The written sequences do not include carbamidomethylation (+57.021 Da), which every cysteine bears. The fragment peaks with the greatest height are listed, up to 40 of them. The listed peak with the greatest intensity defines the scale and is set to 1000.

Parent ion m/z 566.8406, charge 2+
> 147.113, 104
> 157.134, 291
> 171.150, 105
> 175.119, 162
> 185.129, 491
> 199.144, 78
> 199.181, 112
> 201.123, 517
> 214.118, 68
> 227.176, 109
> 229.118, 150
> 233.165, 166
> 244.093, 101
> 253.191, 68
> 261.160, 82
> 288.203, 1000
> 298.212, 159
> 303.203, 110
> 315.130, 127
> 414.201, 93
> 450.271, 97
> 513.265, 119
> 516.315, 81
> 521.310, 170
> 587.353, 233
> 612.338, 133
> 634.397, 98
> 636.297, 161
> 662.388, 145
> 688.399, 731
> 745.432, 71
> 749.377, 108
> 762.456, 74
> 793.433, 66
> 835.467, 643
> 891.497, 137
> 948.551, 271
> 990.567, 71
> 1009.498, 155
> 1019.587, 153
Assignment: LALFTAIDIR
Probability correct: 0.99
PTMs: none | Elemental formula: C53H89N13O14 | Monoisotopic mass: 1131.6652 Da | Bond coverage: 8 of 9 | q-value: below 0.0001 | Measured neutral mass: 1131.667 Da | Order taken from the database: I7-D8
Peak labels:
* 157.134 = a2
* 175.119 = y1
* 185.129 = b2
* 201.123 = int ID-CO
* 229.118 = int ID
* 233.165 = int LF-CO
* 261.160 = int LF
* 288.203 = y2
* 298.212 = b3
* 516.315 = y4
* 587.353 = y5
* 688.399 = y6
* 835.467 = y7
* 948.551 = y8
* 1019.587 = y9
Likely co-fragmented peptide: VVVNEAVVEQIAFGVK (3+), giving y1 147.113, b2 199.144, y3 303.203, y4 450.271, y5 521.310, b6 612.338, y6 634.397, y7 762.456, y8 891.497, y9 990.567

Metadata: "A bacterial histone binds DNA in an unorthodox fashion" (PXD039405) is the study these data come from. For digestion, trypsin was used. Fragmentation mode: HCD.